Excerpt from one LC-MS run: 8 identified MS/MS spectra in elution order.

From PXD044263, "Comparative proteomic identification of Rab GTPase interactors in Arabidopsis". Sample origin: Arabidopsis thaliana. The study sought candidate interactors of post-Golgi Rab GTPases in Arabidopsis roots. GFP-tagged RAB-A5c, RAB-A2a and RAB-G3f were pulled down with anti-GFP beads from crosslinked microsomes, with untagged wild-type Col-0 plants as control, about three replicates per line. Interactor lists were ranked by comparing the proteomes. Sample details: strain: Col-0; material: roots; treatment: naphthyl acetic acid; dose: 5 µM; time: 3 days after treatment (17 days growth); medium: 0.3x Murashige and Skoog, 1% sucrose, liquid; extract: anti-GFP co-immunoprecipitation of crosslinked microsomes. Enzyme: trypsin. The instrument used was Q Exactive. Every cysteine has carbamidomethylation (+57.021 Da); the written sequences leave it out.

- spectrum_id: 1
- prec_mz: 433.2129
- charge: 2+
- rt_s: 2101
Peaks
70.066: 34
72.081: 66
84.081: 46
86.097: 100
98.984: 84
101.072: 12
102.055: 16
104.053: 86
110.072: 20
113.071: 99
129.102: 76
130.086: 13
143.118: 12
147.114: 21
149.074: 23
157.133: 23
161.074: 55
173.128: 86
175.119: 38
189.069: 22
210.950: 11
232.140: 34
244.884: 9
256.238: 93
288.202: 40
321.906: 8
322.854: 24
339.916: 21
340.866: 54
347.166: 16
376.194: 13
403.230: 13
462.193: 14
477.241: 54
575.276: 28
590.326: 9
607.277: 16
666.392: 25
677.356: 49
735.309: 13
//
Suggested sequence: GMSLTSNR 99%
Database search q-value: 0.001; Protein's organism: Arabidopsis thaliana; Observed mass: 864.411 Da
Fragment assignments: 86.097 L/I immonium | 104.053 M immonium | 161.074 a2 | 175.119 y1 | 189.069 b2 | 376.194 y3 | 477.241 y4 | 590.326 y5 | 677.356 y6
Apparently also in the isolation window: MCLDDGR (2+, m/z 433.68): 232.140 y2 | 347.166 y3 | 462.193 y4 | 575.276 y5 | 735.309 y6

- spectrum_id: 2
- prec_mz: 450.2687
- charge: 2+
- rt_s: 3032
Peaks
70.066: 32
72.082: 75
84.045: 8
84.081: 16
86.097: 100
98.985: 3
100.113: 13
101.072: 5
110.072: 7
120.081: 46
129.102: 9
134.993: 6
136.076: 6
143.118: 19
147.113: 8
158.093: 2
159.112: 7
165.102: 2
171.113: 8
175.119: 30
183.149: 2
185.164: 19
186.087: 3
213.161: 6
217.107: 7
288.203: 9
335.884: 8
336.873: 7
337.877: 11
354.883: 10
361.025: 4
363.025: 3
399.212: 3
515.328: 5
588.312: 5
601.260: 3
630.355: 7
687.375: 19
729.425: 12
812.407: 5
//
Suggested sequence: AVVDQVLR 99%
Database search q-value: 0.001; Observed mass: 898.523 Da
Fragment assignments: 72.082 V immonium | 84.045 Q-NH3 immonium | 86.097 L/I immonium | 101.072 Q immonium | 143.118 a2 | 158.093 y1-NH3 | 171.113 b2 | 175.119 y1 | 185.164 VL-CO internal | 213.161 VL internal | 288.203 y2 | 515.328 y4 | 630.355 y5 | 729.425 y6

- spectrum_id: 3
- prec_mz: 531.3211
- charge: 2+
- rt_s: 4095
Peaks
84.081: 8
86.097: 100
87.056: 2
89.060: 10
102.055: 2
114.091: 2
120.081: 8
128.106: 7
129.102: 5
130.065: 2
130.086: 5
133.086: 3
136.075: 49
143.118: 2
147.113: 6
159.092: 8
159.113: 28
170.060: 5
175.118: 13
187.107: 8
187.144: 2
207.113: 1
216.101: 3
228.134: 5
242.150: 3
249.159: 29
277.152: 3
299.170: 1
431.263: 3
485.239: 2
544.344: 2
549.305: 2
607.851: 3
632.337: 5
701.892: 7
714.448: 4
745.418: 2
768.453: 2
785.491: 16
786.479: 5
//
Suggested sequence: IYAGIINAVK 99%
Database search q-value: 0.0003; Observed mass: 1060.628 Da
Fragment assignments: 84.081 K-NH3 immonium | 86.097 L/I immonium | 87.056 N immonium | 129.102 y1-H2O | 130.086 y1-NH3 | 136.075 Y immonium | 147.113 y1 | 228.134 IN internal | 242.150 AGI internal | 249.159 a2 | 277.152 b2 | 299.170 INA internal | 431.263 y4 | 544.344 y5 | 714.448 y7 | 745.418 b7 | 768.453 y8-NH3 | 785.491 y8

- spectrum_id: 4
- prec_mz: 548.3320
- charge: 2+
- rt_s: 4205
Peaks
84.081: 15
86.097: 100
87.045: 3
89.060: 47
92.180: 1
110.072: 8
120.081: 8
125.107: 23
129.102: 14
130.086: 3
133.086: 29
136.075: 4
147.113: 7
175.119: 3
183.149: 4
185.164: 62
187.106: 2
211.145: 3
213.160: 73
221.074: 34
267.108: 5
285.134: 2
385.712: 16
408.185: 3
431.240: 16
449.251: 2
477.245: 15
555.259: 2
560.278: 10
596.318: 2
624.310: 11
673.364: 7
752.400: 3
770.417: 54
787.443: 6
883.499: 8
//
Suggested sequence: VLIPLEHFK 99%
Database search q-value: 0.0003; Observed mass: 1094.649 Da
Fragment assignments: 84.081 K-NH3 immonium | 86.097 L/I immonium | 110.072 H immonium | 120.081 F immonium | 129.102 y1-H2O | 130.086 y1-NH3 | 147.113 y1 | 183.149 IP-CO internal | 185.164 a2 | 211.145 IP internal | 213.160 b2 | 267.108 EH internal | 285.134 HF internal | 385.712 y6++ | 431.240 y3 | 477.245 PLEH internal | 560.278 y4 | 624.310 PLEHF internal | 673.364 y5 | 752.400 y6-H2O | 770.417 y6 | 883.499 y7

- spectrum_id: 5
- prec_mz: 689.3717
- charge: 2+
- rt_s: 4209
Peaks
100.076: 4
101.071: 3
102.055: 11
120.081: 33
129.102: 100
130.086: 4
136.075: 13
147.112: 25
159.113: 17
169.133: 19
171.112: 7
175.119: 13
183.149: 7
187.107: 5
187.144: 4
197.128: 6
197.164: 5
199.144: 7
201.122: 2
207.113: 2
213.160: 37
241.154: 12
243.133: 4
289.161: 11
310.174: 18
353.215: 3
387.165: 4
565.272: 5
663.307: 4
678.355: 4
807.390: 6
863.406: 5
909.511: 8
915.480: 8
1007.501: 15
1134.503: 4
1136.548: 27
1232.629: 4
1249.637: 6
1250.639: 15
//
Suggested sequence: KLESLELFENR 99%
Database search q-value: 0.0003; Observed mass: 1376.729 Da
Fragment assignments: 102.055 E immonium | 120.081 F immonium | 175.119 y1 | 289.161 y2 | 353.215 b3-H2O | 565.272 y4 | 678.355 y5 | 807.390 y6 | 1007.501 y8 | 1136.548 y9 | 1232.629 y10-NH3 | 1249.637 y10

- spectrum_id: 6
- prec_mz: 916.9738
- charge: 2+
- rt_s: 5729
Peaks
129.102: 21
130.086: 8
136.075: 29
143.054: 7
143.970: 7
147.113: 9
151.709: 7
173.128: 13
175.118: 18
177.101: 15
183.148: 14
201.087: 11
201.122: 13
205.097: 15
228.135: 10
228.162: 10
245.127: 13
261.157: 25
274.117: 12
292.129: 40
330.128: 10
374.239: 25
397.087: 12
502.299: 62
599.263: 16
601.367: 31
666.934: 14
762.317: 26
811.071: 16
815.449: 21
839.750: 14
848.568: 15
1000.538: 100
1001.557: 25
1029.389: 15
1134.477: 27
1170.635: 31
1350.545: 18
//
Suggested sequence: GFSIEEAVGQDVVGALNK 99%
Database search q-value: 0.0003; Protein's organism: Arabidopsis thaliana; Observed mass: 1831.933 Da
Fragment assignments: 129.102 y1-H2O | 130.086 y1-NH3 | 147.113 y1 | 173.128 SI-CO internal | 177.101 a2 | 201.087 EA internal | 201.122 SI internal | 205.097 b2 | 228.135 LN internal | 261.157 y2 | 274.117 b3-H2O | 292.129 b3 | 330.128 EEA internal | 374.239 y3 | 502.299 y5 | 601.367 y6 | 815.449 y8 | 1000.538 y10 | 1170.635 y12

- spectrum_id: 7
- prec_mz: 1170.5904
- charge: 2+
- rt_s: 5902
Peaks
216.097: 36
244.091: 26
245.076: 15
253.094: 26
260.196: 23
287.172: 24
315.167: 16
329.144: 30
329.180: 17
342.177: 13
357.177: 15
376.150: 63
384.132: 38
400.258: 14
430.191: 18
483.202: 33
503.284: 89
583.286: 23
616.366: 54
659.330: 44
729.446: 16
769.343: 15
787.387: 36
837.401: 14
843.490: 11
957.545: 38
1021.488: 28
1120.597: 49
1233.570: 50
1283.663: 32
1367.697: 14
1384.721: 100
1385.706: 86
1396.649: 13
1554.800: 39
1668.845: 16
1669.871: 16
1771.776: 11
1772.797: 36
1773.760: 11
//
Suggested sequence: LTGGVDENGITYYNNLINELK 99%
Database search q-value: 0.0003; Observed mass: 2339.166 Da
Fragment assignments: 216.097 TGG internal | 244.091 EN internal | 245.076 DE internal | 260.196 y2 | 315.167 TGGV internal | 329.144 GGVD internal | 329.180 b4 | 342.177 NNL internal | 357.177 INE internal | 503.284 y4 | 616.366 y5 | 729.446 y6 | 769.343 b8-NH3 | 843.490 y7 | 957.545 y8 | 1120.597 y9 | 1283.663 y10 | 1367.697 y11-NH3 | 1384.721 y11 | 1554.800 y13 | 1668.845 y14

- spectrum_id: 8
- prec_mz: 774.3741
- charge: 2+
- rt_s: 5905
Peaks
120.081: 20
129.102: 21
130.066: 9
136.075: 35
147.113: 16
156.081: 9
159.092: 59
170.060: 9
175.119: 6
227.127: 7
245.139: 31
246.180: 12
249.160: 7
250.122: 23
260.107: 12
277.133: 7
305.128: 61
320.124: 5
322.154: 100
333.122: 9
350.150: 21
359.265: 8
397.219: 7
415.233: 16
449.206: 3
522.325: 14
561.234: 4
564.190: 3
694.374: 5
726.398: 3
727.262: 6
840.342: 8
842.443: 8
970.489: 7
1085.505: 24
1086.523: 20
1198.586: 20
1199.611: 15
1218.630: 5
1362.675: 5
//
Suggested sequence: WYIDEFGDYLVK 99%
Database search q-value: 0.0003; Observed mass: 1546.734 Da
Fragment assignments: 120.081 F immonium | 129.102 y1-H2O | 136.075 Y immonium | 147.113 y1 | 159.092 W immonium | 246.180 y2 | 320.124 FGD internal | 322.154 a2 | 350.150 b2 | 359.265 y3 | 522.325 y4 | 694.374 y6 | 970.489 y8 | 1085.505 y9 | 1198.586 y10